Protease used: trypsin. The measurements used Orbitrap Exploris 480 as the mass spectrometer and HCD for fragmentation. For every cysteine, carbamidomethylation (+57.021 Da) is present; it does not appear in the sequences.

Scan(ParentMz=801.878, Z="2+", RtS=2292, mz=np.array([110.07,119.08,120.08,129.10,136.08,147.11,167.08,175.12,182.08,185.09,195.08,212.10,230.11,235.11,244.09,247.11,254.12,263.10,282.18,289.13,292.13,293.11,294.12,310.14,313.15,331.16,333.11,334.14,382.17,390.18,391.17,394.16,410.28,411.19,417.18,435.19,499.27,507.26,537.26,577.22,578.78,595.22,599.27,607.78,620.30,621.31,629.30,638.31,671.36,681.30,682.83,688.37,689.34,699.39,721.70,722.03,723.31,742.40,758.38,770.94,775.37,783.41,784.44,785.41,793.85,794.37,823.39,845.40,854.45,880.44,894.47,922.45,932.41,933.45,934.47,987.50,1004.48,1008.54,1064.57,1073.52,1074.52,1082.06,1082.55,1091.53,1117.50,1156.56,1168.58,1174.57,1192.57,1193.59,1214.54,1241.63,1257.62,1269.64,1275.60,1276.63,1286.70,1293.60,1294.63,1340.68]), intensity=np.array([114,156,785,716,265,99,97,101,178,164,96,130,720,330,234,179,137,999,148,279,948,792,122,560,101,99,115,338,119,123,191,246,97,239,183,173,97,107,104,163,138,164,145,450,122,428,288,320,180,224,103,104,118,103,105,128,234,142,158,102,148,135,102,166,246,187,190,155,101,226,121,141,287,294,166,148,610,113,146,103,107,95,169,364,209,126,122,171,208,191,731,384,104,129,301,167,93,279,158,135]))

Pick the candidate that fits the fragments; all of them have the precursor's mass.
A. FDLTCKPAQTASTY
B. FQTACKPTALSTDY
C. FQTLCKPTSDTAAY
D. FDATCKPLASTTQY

D (FDATCKPLASTTQY). Matched b and y ion counts: 3 for A, 1 for B, 1 for C and 18 for D.

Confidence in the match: 99%
Fragment matches: 263.10 b2 | 292.13 y2-H2O | 293.11 y2-NH3 | 120.08 imm(F) | 230.11 TQ internal | 1004.48 b9 | 310.14 y2 | 1091.53 b10 | 334.14 b3 | 235.11 a2 | 638.31 b12-H2O 2+ | 1275.60 b12-H2O | 933.45 b8 | 289.13 CK internal | 1293.60 b12 | 136.08 imm(Y) | 394.16 y3-NH3 | 411.19 y3 | 723.31 b6 | 880.44 y8 | 1192.57 b11 | 417.18 b4-H2O | 182.08 y1 | 435.19 b4 | 1174.57 b11-H2O | 595.22 b5 | 577.22 b5-H2O | 282.18 PLA internal | 599.27 y5 | 212.10 TQ-H2O internal | 1269.64 y11 | 1168.58 y10 | 1008.54 y9 | 1074.52 b10-H2O isotope | 537.26 b10-H2O 2+ | 1073.52 b10-H2O | 313.15 TTQ-H2O internal | 331.16 TTQ internal | 410.28 KPLA internal